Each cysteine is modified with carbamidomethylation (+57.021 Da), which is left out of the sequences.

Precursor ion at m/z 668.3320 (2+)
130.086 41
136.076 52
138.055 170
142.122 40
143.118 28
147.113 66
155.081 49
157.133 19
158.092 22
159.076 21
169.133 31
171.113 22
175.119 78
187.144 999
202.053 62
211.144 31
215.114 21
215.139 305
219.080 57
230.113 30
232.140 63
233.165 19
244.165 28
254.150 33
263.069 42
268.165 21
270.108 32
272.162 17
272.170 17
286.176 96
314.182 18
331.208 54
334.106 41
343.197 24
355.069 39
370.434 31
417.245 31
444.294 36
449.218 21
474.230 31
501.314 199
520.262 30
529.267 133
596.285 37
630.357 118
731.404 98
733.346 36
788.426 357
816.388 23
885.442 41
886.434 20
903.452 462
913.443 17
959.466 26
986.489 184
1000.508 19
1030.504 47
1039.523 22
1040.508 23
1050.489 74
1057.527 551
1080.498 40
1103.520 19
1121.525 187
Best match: TIAM(ox)DGTEGLVRG (confidence 0.99)
Calculated monoisotopic mass: 1334.6500 Da
Precursor mass error: -0.4 ppm
Protein: ATP synthase F(1) complex subunit beta, mitochondrial (ATP5F1B, P06576)
Protein positions: 110-122
Protein's organism: Homo sapiens
Neutral mass: 1334.649 Da
Marked peaks:
130.086 41 unknown
136.076 52 unknown
138.055 170 unknown
142.122 40 unknown
143.118 28 internal-GL-CO
147.113 66 unknown
155.081 49 unknown
157.133 19 unknown
158.092 22 unknown
159.076 21 internal-GT
169.133 31 unknown
171.113 22 internal-GL
175.119 78 unknown
187.144 999 a2
202.053 62 unknown
211.144 31 unknown
215.114 21 y2-NH3
215.139 305 b2
219.080 57 internal-AM(ox)
230.113 30 unknown
232.140 63 y2
233.165 19 unknown
244.165 28 unknown
254.150 33 unknown
263.069 42 internal-M(ox)D
268.165 21 b3-H2O
270.108 32 unknown
272.162 17 unknown
272.170 17 unknown
286.176 96 b3
314.182 18 y3-NH3
331.208 54 y3
334.106 41 internal-AM(ox)D
343.197 24 unknown
355.069 39 unknown
370.434 31 unknown
417.245 31 unknown
444.294 36 y4
449.218 21 unknown
474.230 31 unknown
501.314 199 y5
520.262 30 unknown
529.267 133 unknown
596.285 37 unknown
630.357 118 y6
731.404 98 y7
733.346 36 unknown
788.426 357 y8
816.388 23 unknown
885.442 41 y9-H2O
886.434 20 y9-NH3
903.452 462 y9
913.443 17 unknown
959.466 26 unknown
986.489 184 y10-CH4SO
1000.508 19 unknown
1030.504 47 unknown
1039.523 22 unknown
1040.508 23 unknown
1050.489 74 y10
1057.527 551 y11-CH4SO
1080.498 40 unknown
1103.520 19 y11-H2O
1121.525 187 y11

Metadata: The sample derives from Homo sapiens. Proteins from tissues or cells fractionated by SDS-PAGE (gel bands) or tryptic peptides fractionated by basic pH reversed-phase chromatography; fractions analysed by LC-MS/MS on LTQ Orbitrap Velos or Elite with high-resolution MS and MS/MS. Conditions of this sample: clinical group: histologically normal; time: fetal; material: heart; extract: SDS-PAGE gel protein fractionation; method: gel fractionation, LTQ Orbitrap Velos; fraction: 15. Fragmentation was done with HCD.